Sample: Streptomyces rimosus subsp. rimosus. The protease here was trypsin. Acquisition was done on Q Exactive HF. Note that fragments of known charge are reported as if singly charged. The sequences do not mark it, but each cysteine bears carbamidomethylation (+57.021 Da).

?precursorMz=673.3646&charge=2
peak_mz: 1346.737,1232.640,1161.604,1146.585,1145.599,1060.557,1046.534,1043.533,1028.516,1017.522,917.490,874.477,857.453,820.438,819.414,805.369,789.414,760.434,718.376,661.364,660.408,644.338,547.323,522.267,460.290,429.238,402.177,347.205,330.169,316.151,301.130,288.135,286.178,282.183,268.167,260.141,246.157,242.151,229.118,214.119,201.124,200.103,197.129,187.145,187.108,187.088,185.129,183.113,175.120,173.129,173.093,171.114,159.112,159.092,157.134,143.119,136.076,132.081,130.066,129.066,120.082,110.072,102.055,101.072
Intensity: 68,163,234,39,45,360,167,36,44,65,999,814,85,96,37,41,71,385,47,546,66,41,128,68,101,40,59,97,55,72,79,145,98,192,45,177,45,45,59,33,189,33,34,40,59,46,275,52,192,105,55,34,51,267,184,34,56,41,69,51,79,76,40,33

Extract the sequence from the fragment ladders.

The uncharged mass of the precursor at m/z 673.3646 (2+) is 1344.715 Da.

Here is the y series, read from the C-terminus and starting from water plus a proton (19.018):
y1 175.120: +156.102 = R
y2 246.157: +71.037 = A
y3 347.205: +101.048 = T
y4 460.290: +113.085 = L/I
y5 547.323: +87.033 = S
y6 661.364: +114.041 = N
y7 760.434: +99.070 = V
y8 874.477: +114.043 = N
y9 1060.557: +186.080 = W
y10 1161.604: +101.047 = T
y11 1232.640: +71.036 = A
Going from the last y ion to the whole peptide (MH+): 113.08 = L/I

Beginning at a proton (1.007), read the b ions from the N-terminus:
b2 185.129: +184.122 = a gap that fits A + L/I (order open)
b3 286.178: +101.049 = T

It matches IATWNVNSITAR, which is 1344.715 Da by calculation. The ladders do not distinguish L from I.

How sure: secure, 99%
Assigned peaks:
y8+: 874.477
y6+: 661.364
y7+: 760.434
y9+: 1060.557
b2+: 185.129
W immonium: 159.092
y10+: 1161.604
y1+: 175.120
int SI: 201.124
a2+: 157.134
int TW-CO: 260.141
y11+: 1232.640
int TW: 288.135
y5+: 547.323
int SI-CO: 173.129
y4+: 460.290
b3+: 286.178
y3+: 347.205
y8-NH3+: 857.453
int WN: 301.130
y9-NH3++: 522.267
int TWN: 402.177
int AT: 173.093
int SI-H2O: 183.113
b3-H2O+: 268.167
y2+: 246.157
y6-NH3+: 644.338
y9-NH3+: 1043.533
int NV: 214.119